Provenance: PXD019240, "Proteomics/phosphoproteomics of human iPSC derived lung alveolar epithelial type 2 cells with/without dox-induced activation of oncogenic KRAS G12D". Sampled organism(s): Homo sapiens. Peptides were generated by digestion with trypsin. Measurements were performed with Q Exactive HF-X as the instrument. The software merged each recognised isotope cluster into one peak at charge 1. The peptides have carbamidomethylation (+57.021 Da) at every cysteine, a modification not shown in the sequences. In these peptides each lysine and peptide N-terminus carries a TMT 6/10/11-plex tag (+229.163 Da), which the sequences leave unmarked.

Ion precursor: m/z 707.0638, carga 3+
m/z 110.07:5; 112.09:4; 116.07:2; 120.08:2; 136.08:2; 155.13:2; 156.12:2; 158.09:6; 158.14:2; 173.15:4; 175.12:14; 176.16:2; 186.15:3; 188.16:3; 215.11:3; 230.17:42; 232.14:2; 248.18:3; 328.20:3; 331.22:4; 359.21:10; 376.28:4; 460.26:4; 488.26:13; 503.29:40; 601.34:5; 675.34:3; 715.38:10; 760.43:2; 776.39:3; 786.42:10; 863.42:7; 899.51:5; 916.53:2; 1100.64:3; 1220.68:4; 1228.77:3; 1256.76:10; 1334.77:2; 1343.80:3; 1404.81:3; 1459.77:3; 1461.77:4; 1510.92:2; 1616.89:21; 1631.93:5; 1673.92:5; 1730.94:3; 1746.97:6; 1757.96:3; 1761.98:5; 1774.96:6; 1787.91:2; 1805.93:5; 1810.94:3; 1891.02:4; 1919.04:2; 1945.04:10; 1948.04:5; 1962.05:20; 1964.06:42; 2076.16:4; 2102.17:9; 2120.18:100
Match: EELNALKSTGDGTLGR
Posterior probability: 99%
Mods: only the fixed ones | Calculated monoisotopic mass: 2118.1686 Da | Mass error: +0.4 ppm | Intensity explained: 48% | Backbone bonds with an ion: 14 of 15 | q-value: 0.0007 | Protein match: Leucine-rich repeat flightless-interacting protein 1 (LRRFIP1, Q32MZ4) | Protein positions: 283-298 | Protein's organism: Homo sapiens
Peak annotations:
m/z 110.07:5 ?; 112.09:4 imm. R-17; 116.07:2 ?; 120.08:2 ?; 136.08:2 ?; 155.13:2 ?; 156.12:2 ?; 158.09:6 y1-17; 158.14:2 ?; 173.15:4 ?; 175.12:14 y1; 176.16:2 ?; 186.15:3 ?; 188.16:3 ?; 215.11:3 y2-17; 230.17:42 whole tag; 232.14:2 y2; 248.18:3 ?; 328.20:3 y3-17; 331.22:4 a1; 359.21:10 b1; 376.28:4 ?; 460.26:4 a2; 488.26:13 b2; 503.29:40 y5; 601.34:5 b3; 675.34:3 y7; 715.38:10 b4; 760.43:2 ?; 776.39:3 y8; 786.42:10 b5; 863.42:7 y9; 899.51:5 b6; 916.53:2 ?; 1100.64:3 ?; 1220.68:4 y10; 1228.77:3 a7; 1256.76:10 b7; 1334.77:2 ?; 1343.80:3 b8; 1404.81:3 y12; 1459.77:3 ?; 1461.77:4 ?; 1510.92:2 ?; 1616.89:21 b11; 1631.93:5 y14; 1673.92:5 b12; 1730.94:3 ?; 1746.97:6 a13; 1757.96:3 ?; 1761.98:5 ?; 1774.96:6 b13; 1787.91:2 ?; 1805.93:5 ?; 1810.94:3 ?; 1891.02:4 ?; 1919.04:2 ?; 1945.04:10 ?; 1948.04:5 ?; 1962.05:20 ?; 1964.06:42 ?; 2076.16:4 ?; 2102.17:9 ?; 2120.18:100 ?